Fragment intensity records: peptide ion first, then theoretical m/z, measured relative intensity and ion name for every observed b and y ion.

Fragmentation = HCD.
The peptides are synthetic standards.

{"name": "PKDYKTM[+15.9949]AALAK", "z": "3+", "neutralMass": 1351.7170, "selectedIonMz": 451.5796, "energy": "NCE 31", "peak_list": [[147.113, 96, "y(1)"], [218.150, 59, "y(2)"], [226.155, 55, "b(2)"], [310.675, 2, "y(6)++"], [316.674, 16, "b(5)++"], [331.234, 19, "y(3)"], [341.182, 35, "b(3)"], [361.199, 9, "y(7)++"], [367.198, 11, "b(6)++"], [402.271, 15, "y(4)"], [425.247, 38, "y(8)++"], [440.715, 5, "b(7)++"], [473.308, 29, "y(5)"], [476.234, 23, "b(8)++"], [504.245, 15, "b(4)"], [506.778, 63, "y(9)++"], [511.752, 57, "b(9)++"], [564.292, 100, "y(10)++"], [568.294, 21, "b(10)++"], [603.813, 7, "b(11)++"], [620.344, 21, "y(6)"], [628.339, 84, "y(11)++"], [632.340, 16, "b(5)"], [721.391, 34, "y(7)"], [849.486, 9, "y(8)"], [880.423, 1, "b(7)"], [951.460, 1, "b(8)"], [1012.550, 5, "y(9)"], [1022.498, 6, "b(9)"], [1127.577, 4, "y(10)"]]}

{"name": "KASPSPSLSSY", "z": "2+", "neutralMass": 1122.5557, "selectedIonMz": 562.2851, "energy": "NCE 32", "peak_list": [[182.081, 100, "y(1)"], [200.139, 6, "b(2)"], [269.113, 77, "y(2)"], [284.658, 1, "b(6)++"], [287.171, 12, "b(3)"], [328.174, 4, "b(7)++"], [356.145, 9, "y(3)"], [384.224, 4, "b(4)"], [384.716, 1, "b(8)++"], [428.232, 4, "b(9)++"], [469.229, 1, "y(4)"], [471.256, 24, "b(5)"], [568.309, 2, "b(6)"], [653.314, 11, "y(6)"], [655.341, 36, "b(7)"], [768.425, 44, "b(8)"], [855.457, 33, "b(9)"], [942.489, 21, "b(10)"]]}

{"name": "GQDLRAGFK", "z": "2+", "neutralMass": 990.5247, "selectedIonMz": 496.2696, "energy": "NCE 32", "peak_list": [[147.113, 40, "y(1)"], [186.087, 34, "b(2)"], [294.181, 12, "y(2)"], [301.114, 14, "b(3)"], [346.216, 28, "y(6)++"], [351.203, 7, "y(3)"], [403.730, 7, "y(7)++"], [422.240, 11, "y(4)"], [467.759, 9, "y(8)++"], [570.299, 10, "b(5)"], [578.341, 20, "y(5)"], [641.337, 5, "b(6)"], [691.425, 40, "y(6)"], [698.358, 24, "b(7)"], [806.452, 100, "y(7)"], [845.426, 35, "b(8)"]]}